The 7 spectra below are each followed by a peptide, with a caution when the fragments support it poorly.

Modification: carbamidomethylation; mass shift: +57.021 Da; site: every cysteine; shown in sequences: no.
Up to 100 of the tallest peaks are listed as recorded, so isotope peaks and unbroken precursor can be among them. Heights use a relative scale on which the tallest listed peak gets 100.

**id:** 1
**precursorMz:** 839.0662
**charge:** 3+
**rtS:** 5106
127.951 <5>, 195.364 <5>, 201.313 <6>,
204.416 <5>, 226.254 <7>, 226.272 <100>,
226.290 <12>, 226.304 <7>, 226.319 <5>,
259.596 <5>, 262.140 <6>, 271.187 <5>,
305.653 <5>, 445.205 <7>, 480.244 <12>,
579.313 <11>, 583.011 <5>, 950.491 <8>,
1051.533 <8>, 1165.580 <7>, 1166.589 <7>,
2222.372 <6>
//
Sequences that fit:
#1 TSQQIQEM[Oxidation]MSGLNTSNAVVAFDK	45%
#2 TSQQIQEMM[Oxidation]SGLNTSNAVVAFDK	45%
The doubt is over which residue is modified.
Fragment matches for the first candidate:
ion	m/z
y2	262.140
b4	445.205
y4	480.244
y5	579.313
y9	950.491
y10	1051.533
y11	1165.580
y11 isotope	1166.589

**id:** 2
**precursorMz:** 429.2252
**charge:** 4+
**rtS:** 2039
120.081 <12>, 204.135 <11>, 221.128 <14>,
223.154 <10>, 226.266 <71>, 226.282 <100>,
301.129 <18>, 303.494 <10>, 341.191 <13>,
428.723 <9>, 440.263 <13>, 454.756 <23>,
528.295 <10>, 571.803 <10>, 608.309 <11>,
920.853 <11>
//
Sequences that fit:
#1 YHLGTSFNRPTVHGK	99%
Fragment matches:
ion	m/z
Imm-F	120.081
y2	204.135
b2	301.129
y3	341.191
y4	440.263
y8²⁺	454.756
y9²⁺	528.295
y10²⁺	571.803

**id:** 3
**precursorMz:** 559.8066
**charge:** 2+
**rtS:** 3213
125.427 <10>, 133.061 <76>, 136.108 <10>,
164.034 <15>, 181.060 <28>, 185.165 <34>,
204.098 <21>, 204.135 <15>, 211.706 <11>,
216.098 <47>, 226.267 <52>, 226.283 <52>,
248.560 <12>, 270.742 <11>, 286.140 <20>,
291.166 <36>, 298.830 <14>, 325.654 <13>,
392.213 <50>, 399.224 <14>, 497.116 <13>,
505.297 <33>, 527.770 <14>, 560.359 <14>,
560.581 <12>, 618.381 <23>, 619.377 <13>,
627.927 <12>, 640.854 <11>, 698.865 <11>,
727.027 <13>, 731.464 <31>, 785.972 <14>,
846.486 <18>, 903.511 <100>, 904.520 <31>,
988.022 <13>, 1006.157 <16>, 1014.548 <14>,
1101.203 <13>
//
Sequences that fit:
#1 SQGDLLLTSGK	99%
Fragment matches:
ion	m/z
y2	204.135
b2	216.098
internal-GDL	286.140
y3	291.166
y4	392.213
internal-GDLL	399.224
y5	505.297
y6	618.381
y7	731.464
y8	846.486
y9	903.511
y9 isotope	904.520
y10-NH3	1014.548

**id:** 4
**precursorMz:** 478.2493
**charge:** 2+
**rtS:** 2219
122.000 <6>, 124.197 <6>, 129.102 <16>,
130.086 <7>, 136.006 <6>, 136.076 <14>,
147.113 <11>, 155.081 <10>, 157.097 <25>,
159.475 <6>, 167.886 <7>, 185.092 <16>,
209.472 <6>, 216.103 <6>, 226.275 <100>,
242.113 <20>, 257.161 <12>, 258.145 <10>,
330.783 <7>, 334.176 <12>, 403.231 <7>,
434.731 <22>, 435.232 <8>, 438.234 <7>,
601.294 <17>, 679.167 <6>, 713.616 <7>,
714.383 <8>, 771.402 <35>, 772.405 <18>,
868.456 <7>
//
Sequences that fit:
#1 SPGIYYQK	99%
Fragment matches:
ion	m/z
y1-H2O	129.102
y1-NH3	130.086
Imm-Y	136.076
y1	147.113
internal-PG	155.081
a2	157.097
b2	185.092
b3	242.113
y2-H2O	257.161
y2-NH3	258.145
internal-GIY	334.176
y7²⁺	434.731
y7²⁺ isotope	435.232
y3	438.234
y4	601.294
y5	714.383
y6	771.402
y6 isotope	772.405
y7	868.456

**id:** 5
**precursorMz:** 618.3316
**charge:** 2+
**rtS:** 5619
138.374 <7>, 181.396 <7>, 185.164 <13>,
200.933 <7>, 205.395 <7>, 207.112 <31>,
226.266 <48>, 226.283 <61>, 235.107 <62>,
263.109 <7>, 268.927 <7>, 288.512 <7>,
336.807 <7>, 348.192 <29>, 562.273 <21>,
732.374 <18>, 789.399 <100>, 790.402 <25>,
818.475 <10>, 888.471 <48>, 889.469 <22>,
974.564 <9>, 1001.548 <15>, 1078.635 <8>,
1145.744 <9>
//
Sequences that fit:
#1 SFLVGGLGSWGR	90%
Fragment matches:
ion	m/z
a2	207.112
b2	235.107
b3	348.192
y5	562.273
y7	732.374
y8	789.399
y8 isotope	790.402
y9	888.471
y9 isotope	889.469
y10	1001.548

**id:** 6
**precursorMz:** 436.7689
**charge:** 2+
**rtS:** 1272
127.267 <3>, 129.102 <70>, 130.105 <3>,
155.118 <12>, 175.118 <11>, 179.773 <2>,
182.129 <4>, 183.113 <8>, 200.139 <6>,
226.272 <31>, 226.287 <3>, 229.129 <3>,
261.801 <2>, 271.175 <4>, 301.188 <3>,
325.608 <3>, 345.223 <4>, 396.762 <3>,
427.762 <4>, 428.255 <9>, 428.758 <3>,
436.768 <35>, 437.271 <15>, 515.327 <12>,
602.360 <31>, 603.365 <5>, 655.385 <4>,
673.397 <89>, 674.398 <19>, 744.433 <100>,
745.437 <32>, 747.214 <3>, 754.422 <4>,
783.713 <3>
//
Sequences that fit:
#1 KAASGLVAR	99%
Fragment matches:
ion	m/z
y1	175.118
b2-H2O	182.129
b2-NH3	183.113
b2	200.139
y2-NH3	229.129
b3	271.175
y3	345.223
precursor-H2O²⁺	427.762
precursor-NH3²⁺	428.255
precursor-NH3²⁺ isotope	428.758
precursor²⁺	436.768
precursor²⁺ isotope	437.271
y5	515.327
y6	602.360
y6 isotope	603.365
y7-H2O	655.385
y7	673.397
y7 isotope	674.398
y8	744.433
y8 isotope	745.437

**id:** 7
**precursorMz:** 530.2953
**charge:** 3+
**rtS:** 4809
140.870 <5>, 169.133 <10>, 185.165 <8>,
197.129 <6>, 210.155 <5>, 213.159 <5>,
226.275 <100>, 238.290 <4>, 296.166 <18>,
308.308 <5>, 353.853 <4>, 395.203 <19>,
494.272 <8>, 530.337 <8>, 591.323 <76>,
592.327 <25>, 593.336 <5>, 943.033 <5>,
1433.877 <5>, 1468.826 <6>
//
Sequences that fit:
#1 VLEQLTSQVPVYGR	90%
Fragment matches:
ion	m/z
internal-VP-CO	169.133
a2	185.165
internal-VP	197.129
b2	213.159
y5²⁺	296.166
y3	395.203
y4	494.272
y5	591.323
y5 isotope	592.327
y5 2nd isotope	593.336

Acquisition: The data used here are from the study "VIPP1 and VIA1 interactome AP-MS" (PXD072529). The study's record names Synechocystis sp. PCC 6803 and Chlamydomonas reinhardtii. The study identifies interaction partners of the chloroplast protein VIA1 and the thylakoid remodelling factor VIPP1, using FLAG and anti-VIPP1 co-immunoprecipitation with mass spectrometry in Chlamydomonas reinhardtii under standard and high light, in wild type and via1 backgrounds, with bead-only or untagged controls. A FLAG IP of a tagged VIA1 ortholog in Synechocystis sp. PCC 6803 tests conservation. Conditions of this sample: extract: co-immunoprecipitation eluate, in-gel trypsin digest. Digestion: trypsin. Fragmentation type: HCD.